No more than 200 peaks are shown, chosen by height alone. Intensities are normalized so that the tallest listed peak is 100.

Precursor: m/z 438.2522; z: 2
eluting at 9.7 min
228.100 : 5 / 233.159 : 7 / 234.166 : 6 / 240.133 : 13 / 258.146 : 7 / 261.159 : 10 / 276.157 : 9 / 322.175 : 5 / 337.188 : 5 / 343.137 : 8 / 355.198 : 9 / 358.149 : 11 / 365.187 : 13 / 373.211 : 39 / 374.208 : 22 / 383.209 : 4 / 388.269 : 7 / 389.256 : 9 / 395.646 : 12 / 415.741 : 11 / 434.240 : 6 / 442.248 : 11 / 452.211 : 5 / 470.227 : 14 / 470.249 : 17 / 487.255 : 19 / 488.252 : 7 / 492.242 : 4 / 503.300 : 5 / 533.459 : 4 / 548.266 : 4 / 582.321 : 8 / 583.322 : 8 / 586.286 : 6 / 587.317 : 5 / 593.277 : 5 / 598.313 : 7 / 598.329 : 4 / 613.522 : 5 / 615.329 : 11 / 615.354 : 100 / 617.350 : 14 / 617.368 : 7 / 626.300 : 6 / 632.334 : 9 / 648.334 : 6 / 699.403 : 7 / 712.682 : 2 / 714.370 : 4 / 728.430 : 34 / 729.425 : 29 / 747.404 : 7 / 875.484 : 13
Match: FIKNPEK
How sure: low
Alternatives: FLKNPEK, low
I/L variants: identical fragment masses.
Neutral mass: 874.490 Da
Fragment ions (first sequence): 615.354 y(5), 373.211 y(3), 728.430 y(6), 487.255 y(4), 470.227 y(4)-NH3, 261.159 b(2), 276.157 y(2), 355.198 y(3)-H2O, 389.256 b(3), 583.322 b(5)-NH3, 598.313 y(5)-NH3, 258.146 y(2)-H2O, 503.300 b(4)

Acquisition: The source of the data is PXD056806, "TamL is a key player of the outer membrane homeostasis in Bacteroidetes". The material is from Flavobacterium johnsoniae. Conditions of this sample: medium: CYE medium. The proteins were cleaved with trypsin. Note that the instrument was timsTOF Pro.